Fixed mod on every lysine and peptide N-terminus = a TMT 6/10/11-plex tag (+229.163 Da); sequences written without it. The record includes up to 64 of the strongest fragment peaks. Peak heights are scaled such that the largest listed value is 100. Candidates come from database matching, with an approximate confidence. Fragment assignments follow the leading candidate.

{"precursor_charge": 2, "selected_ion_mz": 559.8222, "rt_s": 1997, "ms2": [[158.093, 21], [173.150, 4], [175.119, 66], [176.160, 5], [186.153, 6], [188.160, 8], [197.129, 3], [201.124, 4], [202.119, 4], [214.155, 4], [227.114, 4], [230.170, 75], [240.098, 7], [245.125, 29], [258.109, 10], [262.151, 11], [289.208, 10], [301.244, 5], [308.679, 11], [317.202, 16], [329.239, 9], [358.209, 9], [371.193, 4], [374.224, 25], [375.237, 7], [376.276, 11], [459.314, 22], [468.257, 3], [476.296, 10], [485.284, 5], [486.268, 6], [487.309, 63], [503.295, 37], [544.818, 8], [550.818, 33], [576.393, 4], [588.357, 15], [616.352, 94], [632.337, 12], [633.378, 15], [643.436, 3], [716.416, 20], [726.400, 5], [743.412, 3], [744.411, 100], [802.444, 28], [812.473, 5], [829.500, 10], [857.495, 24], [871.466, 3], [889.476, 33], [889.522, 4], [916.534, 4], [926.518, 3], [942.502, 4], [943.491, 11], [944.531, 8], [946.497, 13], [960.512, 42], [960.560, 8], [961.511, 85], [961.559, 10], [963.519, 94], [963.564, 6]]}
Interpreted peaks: b5 = 744.411, b4 = 616.352, cleaved tag = 230.170, y1 = 175.119, b3 = 487.309, y4 = 503.295, precursor-18^2+ = 550.818, y2-17 = 245.125, y7 = 802.444, b2 = 374.224, b6 = 857.495, a3 = 459.314, y1-17 = 158.093, a5 = 716.416, b1 = 317.202, a4 = 588.357, y5 = 632.337, y2 = 262.151, a1 = 289.208, a6 = 829.500, int. EQ = 258.109, y3-17 = 358.209, b7 = 944.531, int. EQ-18 = 240.098, y3 = 375.237, y4-17 = 486.268, b5-18 = 726.400, y4-18 = 485.284, a7 = 916.534, int. LS = 201.124, int. IEQ = 371.193, b7-18 = 926.518
ID: SGIEQLSR
Confidence: confident
Could also be: n/a
Theoretical neutral mass: 1117.6294 Da
Error: +0.4 ppm
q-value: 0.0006
From protein: Muscle-specific protein 300 kDa (Msp300, M9MRD1)
Protein positions: 1295-1302
Organism: Drosophila melanogaster
Order not shown by the fragments: none

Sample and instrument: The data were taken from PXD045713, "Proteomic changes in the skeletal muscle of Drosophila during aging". Sample species: Drosophila melanogaster. The protease here was trypsin. Run on Orbitrap Fusion, fragmented with HCD.